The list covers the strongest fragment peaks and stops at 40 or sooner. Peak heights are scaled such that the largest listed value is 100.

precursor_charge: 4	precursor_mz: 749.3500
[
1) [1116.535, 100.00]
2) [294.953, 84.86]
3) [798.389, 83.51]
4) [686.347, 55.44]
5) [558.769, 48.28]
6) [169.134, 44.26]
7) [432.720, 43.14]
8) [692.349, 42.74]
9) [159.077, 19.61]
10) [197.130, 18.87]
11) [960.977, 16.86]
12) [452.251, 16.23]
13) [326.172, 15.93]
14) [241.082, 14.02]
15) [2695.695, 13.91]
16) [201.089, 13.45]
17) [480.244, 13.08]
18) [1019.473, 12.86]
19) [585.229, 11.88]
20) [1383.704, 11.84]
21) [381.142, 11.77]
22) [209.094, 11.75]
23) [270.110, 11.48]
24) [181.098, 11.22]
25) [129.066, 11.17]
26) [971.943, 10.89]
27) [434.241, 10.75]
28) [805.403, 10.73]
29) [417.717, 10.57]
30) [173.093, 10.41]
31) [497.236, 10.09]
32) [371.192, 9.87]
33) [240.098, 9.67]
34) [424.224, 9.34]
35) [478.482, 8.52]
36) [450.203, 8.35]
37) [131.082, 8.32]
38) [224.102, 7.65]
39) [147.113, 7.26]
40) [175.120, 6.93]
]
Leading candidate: SASPTATAEEQ[Deamidated]PVEPDGPLPGSDNNQEKK
Chance of being right: 65%
Alternative assignments: SASPTATAEEQPVEPDGPLPGSDNNQEKK picked at isotope +1 (confidence 25%)
A deamidated peptide is hard to tell from a heavier isotope of the unmodified one.
Protein match: Protein FAM81B (FAM81B, Q96LP2)
Protein's organism: Homo sapiens
Measured neutral mass: 2993.371 Da
What each peak is for the leading candidate: 131.08 is a2 | 147.11 is y1 | 159.08 is b2 | 169.13 is int PV-CO | 173.09 is int TA | 197.13 is int PV | 201.09 is int AE | 270.11 is int PDG | 326.17 is int Q[Deamidated]PV | 371.19 is int PTAT | 452.25 is int PLPGS | 480.24 is int PDGPL | 497.24 is b6-H2O | 558.77 is y10++ | 585.23 is int PGSDNN | 692.35 is y13++ | 798.39 is y15++ | 960.98 is y18++ | 1019.47 is y9 | 1116.54 is y10 | 1383.70 is y13

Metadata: The material is from Homo sapiens. The sample was digested using trypsin. For these spectra the fragmentation method was HCD.